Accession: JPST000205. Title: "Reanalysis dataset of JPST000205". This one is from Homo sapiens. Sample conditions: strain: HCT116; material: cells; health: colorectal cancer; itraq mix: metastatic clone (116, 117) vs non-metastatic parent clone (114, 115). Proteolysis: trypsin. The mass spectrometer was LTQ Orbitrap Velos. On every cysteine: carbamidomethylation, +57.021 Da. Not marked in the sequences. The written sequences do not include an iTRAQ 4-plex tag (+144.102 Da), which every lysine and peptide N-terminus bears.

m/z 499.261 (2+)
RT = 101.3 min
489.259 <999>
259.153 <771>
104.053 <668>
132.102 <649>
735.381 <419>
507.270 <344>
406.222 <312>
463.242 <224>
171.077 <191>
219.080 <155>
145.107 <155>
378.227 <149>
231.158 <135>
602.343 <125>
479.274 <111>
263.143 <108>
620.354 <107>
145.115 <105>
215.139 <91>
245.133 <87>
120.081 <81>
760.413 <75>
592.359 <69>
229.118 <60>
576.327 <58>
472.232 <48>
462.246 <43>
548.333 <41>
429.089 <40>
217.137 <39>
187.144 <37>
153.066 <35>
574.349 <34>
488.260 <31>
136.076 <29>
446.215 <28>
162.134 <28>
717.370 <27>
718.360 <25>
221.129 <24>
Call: NFTLDMI
Confidence: 99%
Monoisotopic mass: 996.5072 Da
Matched intensity: 80%
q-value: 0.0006
Organism: Homo sapiens
Order not shown by the fragments: none
Fragment assignments:
y(1) 132.102
y(2) 263.143
b(1) 259.153
b(2) 406.222
b(3) 507.270
b(4) 620.354
b(5) 735.381
y(2)-18 245.133
b(3)-18 489.259
b(4)-18 602.343
b(5)-18 717.370
b(5)-17 718.360
a(1) 231.158
a(2) 378.227
a(3) 479.274
a(4) 592.359
TL-28 internal 187.144
TL internal 215.139
LD internal 229.118
Imm-M 104.053
Imm-F 120.081